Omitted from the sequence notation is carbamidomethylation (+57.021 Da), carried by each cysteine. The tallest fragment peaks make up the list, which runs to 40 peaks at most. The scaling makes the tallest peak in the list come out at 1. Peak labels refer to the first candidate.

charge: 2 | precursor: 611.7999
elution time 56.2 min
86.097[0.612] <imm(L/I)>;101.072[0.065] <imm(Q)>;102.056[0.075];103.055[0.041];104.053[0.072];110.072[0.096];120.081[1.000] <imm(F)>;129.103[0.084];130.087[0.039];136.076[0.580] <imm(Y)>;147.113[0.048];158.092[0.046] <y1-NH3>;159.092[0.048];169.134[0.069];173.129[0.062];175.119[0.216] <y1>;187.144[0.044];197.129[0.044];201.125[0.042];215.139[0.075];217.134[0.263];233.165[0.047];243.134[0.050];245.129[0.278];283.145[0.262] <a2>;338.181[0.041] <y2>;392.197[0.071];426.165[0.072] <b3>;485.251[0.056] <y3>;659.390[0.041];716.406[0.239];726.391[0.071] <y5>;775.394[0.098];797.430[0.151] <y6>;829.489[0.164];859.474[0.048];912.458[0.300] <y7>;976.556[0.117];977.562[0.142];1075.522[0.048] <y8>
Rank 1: FYDALQFYR - 0.99
Formula: C60H79N13O15
Precursor error: +2.8 ppm
Intensity explained: 60%
Bond coverage: 7 of 8
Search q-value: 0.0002
Precursor neutral mass: 1221.585 Da
Order taken from the database: L5-Q6

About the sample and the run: Protease used: trypsin. Method used for fragmentation: HCD.